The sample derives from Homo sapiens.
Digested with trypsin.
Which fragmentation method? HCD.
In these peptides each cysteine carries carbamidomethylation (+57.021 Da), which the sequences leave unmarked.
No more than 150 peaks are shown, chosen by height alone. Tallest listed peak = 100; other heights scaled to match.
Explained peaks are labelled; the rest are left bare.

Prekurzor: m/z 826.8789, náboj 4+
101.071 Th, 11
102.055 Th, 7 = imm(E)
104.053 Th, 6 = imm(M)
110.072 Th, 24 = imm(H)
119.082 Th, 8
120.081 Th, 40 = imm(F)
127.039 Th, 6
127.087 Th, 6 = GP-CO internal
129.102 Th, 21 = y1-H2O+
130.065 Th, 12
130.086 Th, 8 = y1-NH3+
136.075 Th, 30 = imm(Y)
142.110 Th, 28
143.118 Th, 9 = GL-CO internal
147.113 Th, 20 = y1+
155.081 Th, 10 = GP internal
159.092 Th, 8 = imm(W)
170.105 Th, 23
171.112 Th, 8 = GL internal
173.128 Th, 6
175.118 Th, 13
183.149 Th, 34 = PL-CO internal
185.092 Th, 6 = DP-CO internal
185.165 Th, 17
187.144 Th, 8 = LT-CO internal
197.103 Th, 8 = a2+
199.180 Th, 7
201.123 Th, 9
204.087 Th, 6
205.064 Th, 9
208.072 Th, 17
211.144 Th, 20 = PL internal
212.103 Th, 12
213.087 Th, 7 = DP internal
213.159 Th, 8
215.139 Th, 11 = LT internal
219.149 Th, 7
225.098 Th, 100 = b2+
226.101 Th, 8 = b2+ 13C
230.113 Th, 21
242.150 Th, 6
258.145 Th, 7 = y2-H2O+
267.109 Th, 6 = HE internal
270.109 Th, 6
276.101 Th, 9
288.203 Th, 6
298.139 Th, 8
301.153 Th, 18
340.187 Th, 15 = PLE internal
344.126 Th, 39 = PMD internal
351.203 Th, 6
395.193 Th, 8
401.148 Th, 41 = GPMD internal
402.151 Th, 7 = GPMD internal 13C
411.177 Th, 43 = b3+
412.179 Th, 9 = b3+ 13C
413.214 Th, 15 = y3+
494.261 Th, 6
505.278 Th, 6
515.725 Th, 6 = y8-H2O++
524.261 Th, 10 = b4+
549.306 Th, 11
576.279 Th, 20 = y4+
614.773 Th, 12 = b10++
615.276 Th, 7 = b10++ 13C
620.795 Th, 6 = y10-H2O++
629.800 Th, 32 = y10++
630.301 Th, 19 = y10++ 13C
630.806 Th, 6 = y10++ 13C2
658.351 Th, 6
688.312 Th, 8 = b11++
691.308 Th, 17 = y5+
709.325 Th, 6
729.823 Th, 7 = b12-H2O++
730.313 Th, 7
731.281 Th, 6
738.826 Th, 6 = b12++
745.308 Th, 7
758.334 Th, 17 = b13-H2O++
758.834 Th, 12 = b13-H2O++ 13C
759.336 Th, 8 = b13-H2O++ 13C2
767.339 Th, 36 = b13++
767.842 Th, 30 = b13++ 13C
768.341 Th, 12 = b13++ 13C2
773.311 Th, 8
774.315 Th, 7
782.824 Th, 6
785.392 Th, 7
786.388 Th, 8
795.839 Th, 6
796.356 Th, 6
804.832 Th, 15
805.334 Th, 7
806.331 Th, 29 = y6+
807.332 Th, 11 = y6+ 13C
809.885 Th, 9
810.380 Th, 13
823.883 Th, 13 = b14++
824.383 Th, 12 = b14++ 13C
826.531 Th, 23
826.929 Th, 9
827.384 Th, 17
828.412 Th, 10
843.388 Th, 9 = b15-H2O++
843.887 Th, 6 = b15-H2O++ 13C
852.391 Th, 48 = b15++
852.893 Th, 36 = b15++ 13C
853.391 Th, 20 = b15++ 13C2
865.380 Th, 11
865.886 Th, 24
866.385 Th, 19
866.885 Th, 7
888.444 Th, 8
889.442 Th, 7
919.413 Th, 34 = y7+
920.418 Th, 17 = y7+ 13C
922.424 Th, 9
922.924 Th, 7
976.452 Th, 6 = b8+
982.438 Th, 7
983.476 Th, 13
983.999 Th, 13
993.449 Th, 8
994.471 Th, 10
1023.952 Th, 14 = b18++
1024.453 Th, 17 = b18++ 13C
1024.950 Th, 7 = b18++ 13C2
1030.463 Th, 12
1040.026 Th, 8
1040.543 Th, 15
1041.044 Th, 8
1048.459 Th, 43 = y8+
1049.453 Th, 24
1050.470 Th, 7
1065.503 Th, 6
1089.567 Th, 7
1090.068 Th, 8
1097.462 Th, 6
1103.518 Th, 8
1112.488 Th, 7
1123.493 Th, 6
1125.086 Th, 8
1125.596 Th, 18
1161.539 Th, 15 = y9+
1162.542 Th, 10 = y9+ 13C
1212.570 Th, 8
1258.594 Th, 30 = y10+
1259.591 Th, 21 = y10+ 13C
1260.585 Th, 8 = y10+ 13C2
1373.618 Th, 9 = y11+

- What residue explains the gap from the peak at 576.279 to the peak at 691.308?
  Taking the difference yields 115.029, in agreement with aspartate (D), residue mass 115.027.

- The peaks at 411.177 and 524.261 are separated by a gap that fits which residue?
  Difference 113.084, in line with leucine or isoleucine (L/I) (residue mass 113.084).

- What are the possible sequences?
  SHWLTSYTHDFTGLGPMDPLELDDYHEK
Posterior probability: 0.99

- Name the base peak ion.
  What appears at m/z 225.098 is b2+, namely the first 2 residues (SH), charge 1+.

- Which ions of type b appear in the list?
  b2, b3, b4, b8, b10, b11, b12, b13, b14, b15 and b18.

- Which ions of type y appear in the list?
  y1, y3, y4, y5, y6, y7, y8, y9, y10 and y11.

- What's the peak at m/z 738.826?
  That's b12++ at m/z 738.826, in other words the first 12 residues (SHWLTSYTHDFT), charge 2+.